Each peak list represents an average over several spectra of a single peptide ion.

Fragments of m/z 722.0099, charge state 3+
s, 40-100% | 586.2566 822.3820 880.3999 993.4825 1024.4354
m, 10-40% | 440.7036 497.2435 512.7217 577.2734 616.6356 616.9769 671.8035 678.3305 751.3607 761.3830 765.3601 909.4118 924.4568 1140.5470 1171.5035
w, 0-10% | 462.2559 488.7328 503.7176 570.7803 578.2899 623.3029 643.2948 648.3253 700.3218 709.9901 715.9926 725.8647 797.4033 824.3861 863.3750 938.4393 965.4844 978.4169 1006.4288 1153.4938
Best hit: GLLHSDQELFN[Deamidated]SGSTDSTVR (confidence 0.99)
Modified residues: deamidation on N11; Elemental formula: C90H142N26O36; Explained intensity: 82%; Protein: Peroxidase 66 (PER66, A5H454); Residues: 259-278; Taxon: Zea mays
Peak identities:
- 880.40: b(8)
- 993.48: b(9)
- 1024.44: y(10)
- 822.38: y(8)
- 586.26: y(11) 2+
- 678.33: y(6)
- 440.70: b(8) 2+
- 1171.50: y(11)
- 765.36: y(7)
- 909.41: y(9)
- 497.24: b(9) 2+
- 751.36: b(7)
- 1140.55: b(10)
- 512.72: y(10) 2+
- 671.80: b(12) 2+
- 700.32: b(13) 2+
- 570.78: b(10) 2+
- 503.72: y(10)-H2O 2+
- 715.99: precursor-H2O 3+
- 1006.43: y(10)-H2O
- 623.30: b(6)
- 965.48: a(9)
- 863.38: b(8)-NH3
- 462.26: y(4)
- 488.73: b(9)-NH3 2+
- 1153.49: y(11)-H2O

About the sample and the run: Sample source (organism): Zea mays. The technique used to fragment the peptides was CID.